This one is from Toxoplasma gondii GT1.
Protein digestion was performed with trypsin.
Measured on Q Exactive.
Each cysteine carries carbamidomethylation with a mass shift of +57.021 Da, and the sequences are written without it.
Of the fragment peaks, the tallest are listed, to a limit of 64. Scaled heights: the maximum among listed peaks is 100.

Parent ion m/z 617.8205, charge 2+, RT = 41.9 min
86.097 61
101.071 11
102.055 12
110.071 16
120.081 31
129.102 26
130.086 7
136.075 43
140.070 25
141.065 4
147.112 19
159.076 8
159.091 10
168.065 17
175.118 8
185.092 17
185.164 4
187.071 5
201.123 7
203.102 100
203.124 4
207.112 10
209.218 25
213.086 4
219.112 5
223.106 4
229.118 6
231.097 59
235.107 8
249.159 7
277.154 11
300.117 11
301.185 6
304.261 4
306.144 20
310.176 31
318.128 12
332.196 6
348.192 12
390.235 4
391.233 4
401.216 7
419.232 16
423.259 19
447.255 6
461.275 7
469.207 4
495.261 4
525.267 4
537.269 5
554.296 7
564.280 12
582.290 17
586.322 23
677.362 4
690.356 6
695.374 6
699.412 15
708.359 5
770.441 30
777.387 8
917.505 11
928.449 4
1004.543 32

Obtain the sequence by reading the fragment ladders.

The 2+ precursor ion, m/z 617.8205, has neutral mass 1233.626 Da.

y ions read from the C-terminal end; the starting point is water plus a proton (19.018):
y1 147.112: +128.094 = K
y2 310.176: +163.064 = Y
y3 423.259: +113.083 = L/I
y4 586.322: +163.063 = Y
y5 699.412: +113.090 = L/I
y6 770.441: +71.029 = A
y7 917.505: +147.064 = F
y8 1004.543: +87.038 = S
End of the y ladder to MH+: 230.09 = a gap that fits E + T, or M + V (order open)

b series, read from the N-terminus, starting from a proton (1.007):
b2 231.097: +230.090 = a gap that fits E + T, or M + V (order open)
b3 318.128: +87.031 = S

Reading, N- to C-terminus: (230.090 Da)SFALYLYK (unresolved stretches are given as masses). L stands for leucine or isoleucine, which have the same mass.

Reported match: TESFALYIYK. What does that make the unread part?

Gap 230.090 -> TE (230.090)
Whole peptide: calculated 1233.628 Da, measured 1233.626.

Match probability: 99%
Peaks accounted for: 147.11 y1; 310.18 y2; 423.26 y3; 586.32 y4; 699.41 y5; 770.44 y6; 917.51 y7; 1004.54 y8; 231.10 b2; 318.13 b3; 129.10 y1-18; 130.09 y1-17; 213.09 b2-18; 300.12 b3-18; 203.10 a2; 207.11 internal SF-28; 219.11 internal FA; 235.11 internal SF; 249.16 internal LY-28; 277.15 internal LY; 306.14 internal SFA; 332.20 internal FAL; 348.19 internal ALY; 390.24 internal LYI; 461.28 internal ALYI; 495.26 internal FALY; 86.10 imm(L/I); 102.06 imm(E); 120.08 imm(F); 136.08 imm(Y)